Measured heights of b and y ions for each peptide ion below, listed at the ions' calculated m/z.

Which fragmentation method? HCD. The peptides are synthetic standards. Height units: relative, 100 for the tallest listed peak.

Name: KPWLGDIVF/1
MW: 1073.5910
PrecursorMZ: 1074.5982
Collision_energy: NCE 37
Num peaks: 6
226.155 69 b(2)
412.234 99 b(3)
525.318 79 b(4)
582.340 23 b(5)
697.367 100 b(6)
810.451 27 b(7)

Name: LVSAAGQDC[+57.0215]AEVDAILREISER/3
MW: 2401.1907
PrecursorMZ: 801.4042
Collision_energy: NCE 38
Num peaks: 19
175.119 64 y(1)
213.160 62 b(2)
300.192 18 b(3)
304.162 14 y(2)
391.194 16 y(3)
504.278 19 y(4)
543.817 94 y(9)^2+
601.330 11 y(10)^2+
650.865 40 y(11)^2+
715.386 29 y(12)^2+
750.904 40 y(13)^2+
830.920 91 y(14)^2+
888.433 46 y(15)^2+
952.463 14 y(16)^2+
980.973 100 y(17)^2+
1016.492 55 y(18)^2+
1052.010 16 y(19)^2+
1086.627 20 y(9)
1095.526 83 y(20)^2+

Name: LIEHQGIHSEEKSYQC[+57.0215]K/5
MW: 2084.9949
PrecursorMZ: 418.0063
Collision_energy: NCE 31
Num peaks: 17
147.113 50 y(1)
307.143 74 y(2)
425.211 16 b(11)^3+
432.528 28 y(10)^3+
471.721 23 y(7)^2+
489.230 35 y(12)^3+
572.791 20 b(10)^2+
577.602 100 y(14)^3+
579.758 63 y(9)^2+
598.265 45 y(4)
620.616 17 y(15)^3+
648.288 39 y(10)^2+
685.297 75 y(5)
733.341 28 y(12)^2+
797.370 16 y(13)^2+
813.392 23 y(6)
942.435 22 y(7)

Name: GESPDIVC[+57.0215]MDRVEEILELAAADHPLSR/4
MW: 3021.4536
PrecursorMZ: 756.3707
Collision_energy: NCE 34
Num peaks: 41
175.119 14 y(1)
187.071 99 b(2)
236.648 3 y(4)^2+
262.151 8 y(2)
274.103 27 b(3)
305.177 28 y(5)^2+
362.690 8 y(6)^2+
375.235 5 y(3)
398.209 12 y(7)^2+
433.728 34 y(8)^2+
469.246 31 y(9)^2+
472.288 87 y(4)
486.183 2 b(5)
512.279 5 y(14)^3+
525.788 25 y(10)^2+
590.309 15 y(11)^2+
599.267 3 b(6)
609.347 100 y(5)
640.350 4 y(17)^3+
646.852 16 y(12)^2+
678.692 3 y(18)^3+
698.336 2 b(7)
703.394 3 y(13)^2+
722.372 8 y(19)^3+
724.374 32 y(6)
775.716 23 y(20)^3+
795.411 47 y(7)
808.739 22 y(21)^3+
846.433 11 y(22)^3+
866.448 67 y(8)
884.776 13 y(23)^3+
917.126 5 y(24)^3+
937.485 62 y(9)
946.137 3 y(25)^3+
960.021 2 y(17)^2+
1050.569 21 y(10)
1083.055 2 y(19)^2+
1163.070 6 y(20)^2+
1179.612 19 y(11)
1212.604 5 y(21)^2+
1292.696 6 y(12)

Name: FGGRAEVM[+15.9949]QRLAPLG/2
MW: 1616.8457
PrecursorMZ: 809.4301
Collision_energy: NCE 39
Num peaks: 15
189.123 13 y(2)
205.097 20 b(2)
262.119 8 b(3)
286.176 100 y(3)
357.213 14 y(4)
418.220 36 b(4)
489.257 10 b(5)
574.785 5 b(10)^2+
618.299 38 b(6)
626.398 6 y(6)
717.368 32 b(7)
754.457 22 y(7)
864.403 5 b(8)
901.492 4 y(8)
1129.603 5 y(10)

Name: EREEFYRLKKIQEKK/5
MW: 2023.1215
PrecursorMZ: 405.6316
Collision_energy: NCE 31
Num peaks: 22
138.108 1 y(2)^2+
143.579 1 b(2)^2+
147.113 33 y(1)
258.501 2 y(6)^3+
272.622 1 b(4)^2+
275.208 18 y(2)
286.151 14 b(2)
323.200 10 y(5)^2+
387.248 16 y(6)^2+
390.928 13 y(9)^3+
404.250 7 y(3)
415.194 14 b(3)
445.282 100 y(10)^3+
451.295 4 y(7)^2+
494.305 54 y(11)^3+
507.837 2 y(8)^2+
532.309 14 y(4)
537.319 5 y(12)^3+
544.236 14 b(4)
645.393 14 y(5)
667.419 3 y(10)^2+
773.488 4 y(6)